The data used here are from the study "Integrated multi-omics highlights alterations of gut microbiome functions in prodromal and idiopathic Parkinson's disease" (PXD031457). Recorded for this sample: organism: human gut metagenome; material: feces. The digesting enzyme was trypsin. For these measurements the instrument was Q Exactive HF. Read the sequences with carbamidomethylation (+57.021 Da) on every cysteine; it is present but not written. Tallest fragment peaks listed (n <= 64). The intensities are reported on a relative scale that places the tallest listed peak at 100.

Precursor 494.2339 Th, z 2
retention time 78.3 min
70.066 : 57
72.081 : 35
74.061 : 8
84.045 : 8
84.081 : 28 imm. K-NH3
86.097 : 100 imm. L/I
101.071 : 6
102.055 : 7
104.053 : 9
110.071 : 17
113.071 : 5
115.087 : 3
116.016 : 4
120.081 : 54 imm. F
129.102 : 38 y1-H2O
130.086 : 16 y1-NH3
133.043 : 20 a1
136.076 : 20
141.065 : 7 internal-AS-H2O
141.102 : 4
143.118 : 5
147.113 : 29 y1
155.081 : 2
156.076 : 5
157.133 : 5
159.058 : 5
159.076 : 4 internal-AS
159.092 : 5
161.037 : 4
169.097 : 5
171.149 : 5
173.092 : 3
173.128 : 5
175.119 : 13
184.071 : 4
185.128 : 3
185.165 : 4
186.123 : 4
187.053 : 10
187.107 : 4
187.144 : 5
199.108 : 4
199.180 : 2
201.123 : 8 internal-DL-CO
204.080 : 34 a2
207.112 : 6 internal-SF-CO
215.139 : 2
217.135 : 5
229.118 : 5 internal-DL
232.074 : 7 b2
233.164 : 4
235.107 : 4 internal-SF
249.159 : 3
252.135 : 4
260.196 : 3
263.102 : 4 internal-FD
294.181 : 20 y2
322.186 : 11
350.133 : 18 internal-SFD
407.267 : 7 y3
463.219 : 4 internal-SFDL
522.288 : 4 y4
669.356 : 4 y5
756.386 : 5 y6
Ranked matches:
  CASFDLFK (99%)
PTMs: only the fixed ones
Formula: C45H66N10O13S
Calculated mass: 986.4532 Da
Mass error: +0.1 ppm
Matched intensity: 57%
Backbone bonds with an ion: 6 of 7
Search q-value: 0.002
Order not fixed by the main ion series: C1-A2